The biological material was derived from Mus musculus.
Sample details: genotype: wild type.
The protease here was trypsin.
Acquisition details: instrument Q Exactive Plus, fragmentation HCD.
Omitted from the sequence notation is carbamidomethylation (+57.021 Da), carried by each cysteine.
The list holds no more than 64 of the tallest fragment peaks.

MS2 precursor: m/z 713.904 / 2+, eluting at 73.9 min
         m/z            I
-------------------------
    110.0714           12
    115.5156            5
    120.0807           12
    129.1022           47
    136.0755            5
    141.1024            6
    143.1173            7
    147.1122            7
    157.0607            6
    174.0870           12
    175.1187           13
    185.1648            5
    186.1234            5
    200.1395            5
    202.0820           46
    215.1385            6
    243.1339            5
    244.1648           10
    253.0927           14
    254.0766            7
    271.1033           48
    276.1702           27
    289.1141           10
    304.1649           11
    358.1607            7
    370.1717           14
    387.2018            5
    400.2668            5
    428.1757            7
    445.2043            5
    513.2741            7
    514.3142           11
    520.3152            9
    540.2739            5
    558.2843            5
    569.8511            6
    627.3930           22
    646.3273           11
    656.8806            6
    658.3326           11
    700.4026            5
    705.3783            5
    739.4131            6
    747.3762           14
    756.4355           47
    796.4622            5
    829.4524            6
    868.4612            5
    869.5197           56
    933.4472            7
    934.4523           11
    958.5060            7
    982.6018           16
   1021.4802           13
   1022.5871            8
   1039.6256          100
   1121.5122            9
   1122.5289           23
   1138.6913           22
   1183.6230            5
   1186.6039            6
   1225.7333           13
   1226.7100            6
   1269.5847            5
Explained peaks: y1 at 147.1122; y2 at 244.1648; y3 at 400.2668; y4 at 514.3142; y5 at 627.3930; y6 at 756.4355; y7 at 869.5197; y8 at 982.6018; y9 at 1039.6256; y9²⁺ at 520.3152; y10 at 1138.6913; y10²⁺ at 569.8511; y11 at 1225.7333; y12²⁺ at 656.8806; b2 at 202.0820; b3 at 289.1141; b5 at 445.2043; b6 at 558.2843; y1-H2O at 129.1022; y6-NH3 at 739.4131; b3-H2O at 271.1033; b4-H2O at 370.1717; b5-NH3 at 428.1757; b6-H2O at 540.2739; a2 at 174.0870; internal-IQ(deam)-CO at 215.1385; internal-IQ(deam) at 243.1339; internal-Q(deam)LNR at 513.2741
Sequence: NSSVGLIQ(deam)LNRPK
Certainty: 98%
Other candidates: none close
Mods: deamidation on Q8
Formula: C61H107N19O20
Bonds covered: 12 of 12
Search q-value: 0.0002